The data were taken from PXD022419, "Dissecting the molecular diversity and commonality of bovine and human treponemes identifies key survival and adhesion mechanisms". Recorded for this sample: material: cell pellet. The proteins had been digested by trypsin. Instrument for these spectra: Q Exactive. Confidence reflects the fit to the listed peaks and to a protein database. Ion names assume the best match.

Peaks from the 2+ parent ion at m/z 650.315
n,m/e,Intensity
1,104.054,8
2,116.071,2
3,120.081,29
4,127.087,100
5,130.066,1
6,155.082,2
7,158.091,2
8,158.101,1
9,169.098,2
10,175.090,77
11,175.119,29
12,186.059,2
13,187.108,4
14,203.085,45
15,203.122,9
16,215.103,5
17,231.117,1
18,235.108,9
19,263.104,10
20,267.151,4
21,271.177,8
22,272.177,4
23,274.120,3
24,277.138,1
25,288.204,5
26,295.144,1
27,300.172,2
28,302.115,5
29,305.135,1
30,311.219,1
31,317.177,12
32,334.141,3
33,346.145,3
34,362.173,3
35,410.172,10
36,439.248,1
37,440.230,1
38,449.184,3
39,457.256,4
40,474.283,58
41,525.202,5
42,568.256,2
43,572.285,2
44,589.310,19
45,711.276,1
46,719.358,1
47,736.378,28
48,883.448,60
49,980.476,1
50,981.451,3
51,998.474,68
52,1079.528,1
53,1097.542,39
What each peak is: 175.12 y(1) +R, 288.20 y(2) +L, 474.28 y(3) +W, 589.31 y(4) +D, 736.38 y(5) +F, 883.45 y(6) +F, 998.47 y(7) +D, 1097.54 y(8) +V, 203.09 b(2) +AM, 158.09 y(1)-NH3, 271.18 y(2)-NH3, 457.26 y(3)-NH3, 572.29 y(4)-NH3, 719.36 y(5)-NH3, 981.45 y(7)-NH3, 1079.53 y(8)-H2O, 175.09 a(2), 187.11 int(VD-CO), 203.12 int(MV-CO), 215.10 int(VD), 231.12 int(MV), 235.11 int(DF-CO), 263.10 int(DF), 267.15 int(FF-CO), 272.18 int(WL-CO), 274.12 int(DW-CO), 295.14 int(FF), 300.17 int(WL), 302.12 int(DW), 346.15 int(MVD), 362.17 int(VDF), 410.17 int(DFF), 449.18 int(FDW), 525.20 int(DFFD), 104.05 imm(M), 120.08 imm(F)
Sequences that fit:
1) AMVDFFDWLR (prob. 99%)
Molecular formula: C62H86N14O15S; Bond coverage: 8 of 9; Protein: Glutamyl-tRNA(Gln) amidotransferase subunit A (gatA, A0A0B7GXQ5); Position in protein: 286-295